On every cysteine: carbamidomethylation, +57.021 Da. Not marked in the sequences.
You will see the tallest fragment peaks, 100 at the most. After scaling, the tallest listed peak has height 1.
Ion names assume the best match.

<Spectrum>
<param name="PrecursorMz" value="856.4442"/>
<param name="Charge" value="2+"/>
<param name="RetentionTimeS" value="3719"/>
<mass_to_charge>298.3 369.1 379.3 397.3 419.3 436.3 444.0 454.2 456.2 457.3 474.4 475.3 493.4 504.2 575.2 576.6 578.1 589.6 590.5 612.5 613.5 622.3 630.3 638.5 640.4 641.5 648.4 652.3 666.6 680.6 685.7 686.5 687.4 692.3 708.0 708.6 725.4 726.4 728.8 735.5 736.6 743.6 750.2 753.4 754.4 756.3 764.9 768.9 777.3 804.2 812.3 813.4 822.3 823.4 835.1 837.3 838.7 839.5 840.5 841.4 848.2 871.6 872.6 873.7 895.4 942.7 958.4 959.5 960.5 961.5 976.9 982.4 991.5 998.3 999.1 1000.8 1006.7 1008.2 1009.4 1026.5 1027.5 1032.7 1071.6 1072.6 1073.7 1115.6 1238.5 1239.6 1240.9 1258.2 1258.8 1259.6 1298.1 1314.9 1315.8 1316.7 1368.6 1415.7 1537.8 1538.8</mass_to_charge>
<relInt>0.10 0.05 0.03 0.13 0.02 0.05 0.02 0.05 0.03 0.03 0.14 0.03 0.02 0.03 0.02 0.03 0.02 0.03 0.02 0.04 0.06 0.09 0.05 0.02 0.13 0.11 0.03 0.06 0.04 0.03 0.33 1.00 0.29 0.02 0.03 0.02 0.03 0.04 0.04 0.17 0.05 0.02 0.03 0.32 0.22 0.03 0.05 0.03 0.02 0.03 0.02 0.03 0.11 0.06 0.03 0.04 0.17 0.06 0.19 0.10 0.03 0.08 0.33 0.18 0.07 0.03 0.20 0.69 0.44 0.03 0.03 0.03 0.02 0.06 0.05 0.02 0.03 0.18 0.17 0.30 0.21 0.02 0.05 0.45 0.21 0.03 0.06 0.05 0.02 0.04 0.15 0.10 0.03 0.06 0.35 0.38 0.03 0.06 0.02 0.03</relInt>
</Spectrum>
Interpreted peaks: 474.4 y4, 686.5 y6, 872.6 y7, 959.5 y8, 1072.6 y9, 1258.8 y10, 1315.8 y11, 298.3 b3, 397.3 b4, 454.2 b5, 640.4 b6, 753.4 b7, 840.5 b8, 1026.5 b9, 1537.8 b14, 456.2 y4-H2O, 457.3 y4-NH3, 379.3 b4-H2O, 436.3 b5-H2O, 622.3 b6-H2O, 735.5 b7-H2O, 612.5 a6, 475.3 y4+i, 687.4 y6+i, 736.6 b7-H2O+i, 841.4 b8+i, 873.7 y7+i, 960.5 y8+i, 1027.5 b9+i, 1073.7 y9+i, 1259.6 y10+i
Possible sequences:
  SPLVGWLSWPN[Deamidated]EGLR (0.99)
Chemical formula: C80H118N20O22; Calculated mass: 1710.8730 Da; Error: +0.5 ppm; Share of listed intensity explained: 61%; Cleavages seen: 9 of 14; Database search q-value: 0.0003; Residues the ladder does not order: S1-L3, P10-N11, E12-L14

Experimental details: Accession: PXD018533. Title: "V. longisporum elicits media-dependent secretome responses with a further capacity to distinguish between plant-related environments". Sample organism: Verticillium longisporum. The study compares the secreted proteins (exoproteome) of the vascular plant pathogen Verticillium longisporum grown in different media, including non-plant media, pectin-rich simulated xylem medium and xylem sap extracted from Brassica napus. Pre-grown mycelium was shifted into each medium for four days, and supernatant proteins were analysed by gel-based label-free LC-MS/MS. Recorded for this sample: strain: Vl43; material: culture supernatant (exoproteome); medium: simulated xylem medium; time: 4 days in test medium after 4 days pre-culture. Enzyme: trypsin. Acquisition: CID on LTQ Orbitrap Velos. The fragment scans are low resolution (about ±0.5 m/z).